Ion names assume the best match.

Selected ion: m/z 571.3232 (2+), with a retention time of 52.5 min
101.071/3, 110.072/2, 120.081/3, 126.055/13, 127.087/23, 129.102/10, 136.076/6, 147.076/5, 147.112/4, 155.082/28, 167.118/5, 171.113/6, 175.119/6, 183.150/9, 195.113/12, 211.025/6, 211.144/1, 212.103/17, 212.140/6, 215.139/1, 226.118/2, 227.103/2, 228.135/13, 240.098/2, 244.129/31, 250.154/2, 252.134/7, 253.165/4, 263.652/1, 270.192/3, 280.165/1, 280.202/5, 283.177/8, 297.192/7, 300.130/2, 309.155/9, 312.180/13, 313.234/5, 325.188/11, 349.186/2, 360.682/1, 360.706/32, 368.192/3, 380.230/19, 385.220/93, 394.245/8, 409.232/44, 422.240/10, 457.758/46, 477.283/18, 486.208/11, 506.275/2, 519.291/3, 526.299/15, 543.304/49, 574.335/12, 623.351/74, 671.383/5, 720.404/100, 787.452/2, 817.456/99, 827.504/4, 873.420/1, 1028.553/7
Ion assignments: {"147.112": "y1", "526.299": "y5", "263.652": "y5++", "623.351": "y6", "312.180": "y6++", "720.404": "y7", "360.706": "y7++", "817.456": "y8", "409.232": "y8++", "457.758": "y9++", "171.113": "b1", "228.135": "b2", "325.188": "b3", "422.240": "b4", "519.291": "b5", "129.102": "y1-H2O", "297.192": "a3", "394.245": "a4", "127.087": "internal GP-CO", "155.082": "internal GP", "167.118": "internal PP-CO", "195.113": "internal PP", "226.118": "internal QP", "252.134": "internal GPP", "349.186": "internal GPPP", "101.071": "imm. Q"}
Peptide candidates:
#1 (ac)-KGPPPPPGQPK, probability 80%
#2 K(ac)GPPPPPGQPK, probability 20%
Measured neutral mass: 1140.632 Da

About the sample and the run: Species sampled: Homo sapiens. The sample: material: stimulated saliva; extract: LysC and trypsin digest; method: nano-LC C18 reversed phase, Q Exactive HF, top12 DDA HCD. MS2 fragmentation method: HCD.